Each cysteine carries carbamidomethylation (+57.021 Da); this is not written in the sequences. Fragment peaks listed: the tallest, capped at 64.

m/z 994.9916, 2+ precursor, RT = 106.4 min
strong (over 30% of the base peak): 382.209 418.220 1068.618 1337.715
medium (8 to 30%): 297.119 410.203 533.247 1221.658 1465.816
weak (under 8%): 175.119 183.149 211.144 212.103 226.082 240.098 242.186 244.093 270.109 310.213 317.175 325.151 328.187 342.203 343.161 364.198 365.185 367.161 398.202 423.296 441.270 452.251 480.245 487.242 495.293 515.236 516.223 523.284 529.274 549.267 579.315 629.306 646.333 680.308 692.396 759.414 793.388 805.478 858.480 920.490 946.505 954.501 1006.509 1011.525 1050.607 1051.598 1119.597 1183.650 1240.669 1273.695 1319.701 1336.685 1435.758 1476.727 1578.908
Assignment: ENVAVNNEINVLMESWK (prob. 90%)
PTMs: none | Chemical formula: C86H137N23O29S | Calculated monoisotopic mass: 1987.9673 Da | Bond coverage: 8 of 16 | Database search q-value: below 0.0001 | Residues whose order the peaks leave open: E1-N2, A4-V5, N6-E8, N10-V11, E14-K17
Interpreted peaks:
549.27,y4
680.31,y5
793.39,y6
1006.51,y8
1119.60,y9
1476.73,y12
244.09,b2
343.16,b3
226.08,b2-H2O
325.15,b3-H2O
Looks chimeric with: IVDLLVDPLGPGLGTPEQR (2+), giving y1 175.12, b3 328.19, b4 441.27, y4 529.27, y9 954.50, y10 1011.53, y12 1221.66, y13 1336.69, y14 1435.76

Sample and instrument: Proteins were cut into peptides with trypsin. The measurements were made on Orbitrap Fusion Lumos.